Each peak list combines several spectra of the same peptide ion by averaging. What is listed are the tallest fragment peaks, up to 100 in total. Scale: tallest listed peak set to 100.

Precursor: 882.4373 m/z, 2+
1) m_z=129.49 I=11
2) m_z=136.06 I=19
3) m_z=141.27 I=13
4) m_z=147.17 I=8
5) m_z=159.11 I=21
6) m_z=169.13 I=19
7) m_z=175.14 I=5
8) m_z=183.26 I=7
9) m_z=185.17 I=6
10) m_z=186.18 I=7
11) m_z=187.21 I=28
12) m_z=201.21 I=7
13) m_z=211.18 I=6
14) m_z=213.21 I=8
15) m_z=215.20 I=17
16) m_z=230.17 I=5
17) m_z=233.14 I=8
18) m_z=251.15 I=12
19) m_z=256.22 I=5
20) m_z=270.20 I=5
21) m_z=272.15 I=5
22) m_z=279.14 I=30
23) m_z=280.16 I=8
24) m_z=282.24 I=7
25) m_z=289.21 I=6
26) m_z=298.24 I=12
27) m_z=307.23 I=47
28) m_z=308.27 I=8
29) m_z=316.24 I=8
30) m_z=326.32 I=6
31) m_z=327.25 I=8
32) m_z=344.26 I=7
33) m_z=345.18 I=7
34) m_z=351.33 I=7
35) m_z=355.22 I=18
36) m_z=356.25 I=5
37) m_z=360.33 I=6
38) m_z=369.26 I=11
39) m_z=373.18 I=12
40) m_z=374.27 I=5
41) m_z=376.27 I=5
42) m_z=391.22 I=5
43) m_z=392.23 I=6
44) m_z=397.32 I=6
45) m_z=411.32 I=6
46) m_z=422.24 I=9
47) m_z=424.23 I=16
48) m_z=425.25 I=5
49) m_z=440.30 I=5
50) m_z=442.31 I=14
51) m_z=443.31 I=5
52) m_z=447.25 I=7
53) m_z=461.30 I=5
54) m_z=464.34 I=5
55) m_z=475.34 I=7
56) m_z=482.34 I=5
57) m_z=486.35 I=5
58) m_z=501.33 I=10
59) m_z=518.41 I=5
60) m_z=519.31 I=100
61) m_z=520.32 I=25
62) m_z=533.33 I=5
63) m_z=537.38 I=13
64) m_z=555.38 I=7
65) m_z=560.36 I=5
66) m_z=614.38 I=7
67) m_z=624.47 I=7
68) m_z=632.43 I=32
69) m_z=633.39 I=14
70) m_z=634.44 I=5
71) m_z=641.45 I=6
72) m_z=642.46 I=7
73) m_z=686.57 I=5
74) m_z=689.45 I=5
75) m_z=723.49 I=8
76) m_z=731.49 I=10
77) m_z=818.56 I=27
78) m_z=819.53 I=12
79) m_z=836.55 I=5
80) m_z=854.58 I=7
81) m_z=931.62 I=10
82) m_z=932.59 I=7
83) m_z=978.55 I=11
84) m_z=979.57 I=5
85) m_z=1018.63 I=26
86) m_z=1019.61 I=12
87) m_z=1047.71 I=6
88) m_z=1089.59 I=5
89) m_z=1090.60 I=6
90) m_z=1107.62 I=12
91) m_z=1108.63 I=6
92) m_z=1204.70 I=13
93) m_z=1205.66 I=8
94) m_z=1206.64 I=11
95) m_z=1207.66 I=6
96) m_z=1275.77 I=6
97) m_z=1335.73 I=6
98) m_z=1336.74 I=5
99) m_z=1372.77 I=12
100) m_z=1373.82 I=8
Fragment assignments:
y4: 519.31
y2: 307.23
y5: 632.43
b2: 279.14
y7: 818.56
y9: 1018.63
y4 isotope: 520.32
imm W: 159.11
y5 isotope: 633.39
y10: 1204.70
a2: 251.15
y9 isotope: 1019.61
y12: 1372.77
y7 isotope: 819.53
y6: 731.49
y8: 931.62
y4-H2O: 501.33
y3: 422.24
y12 isotope: 1373.82
y10 isotope: 1205.66
y1: 147.17
y5-H2O: 614.38
y8 isotope: 932.59
b3: 392.23
y11: 1275.77
y2-H2O: 289.21
a4: 461.30
b5: 560.36
What it could be:
1. YDLPAWSISVLPDC[Carbamidomethyl]K - almost certain
Modified residues: carbamidomethylation on C14
Molecular formula: C81H122N18O24S
Monoisotopic mass: 1762.8600 Da
Share of listed intensity explained: 46%
Cleavages seen: 13 of 14

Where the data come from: Organism of origin: Zea mays. Fragmentation type: HCD. The fragment scans are low resolution (about ±0.5 m/z).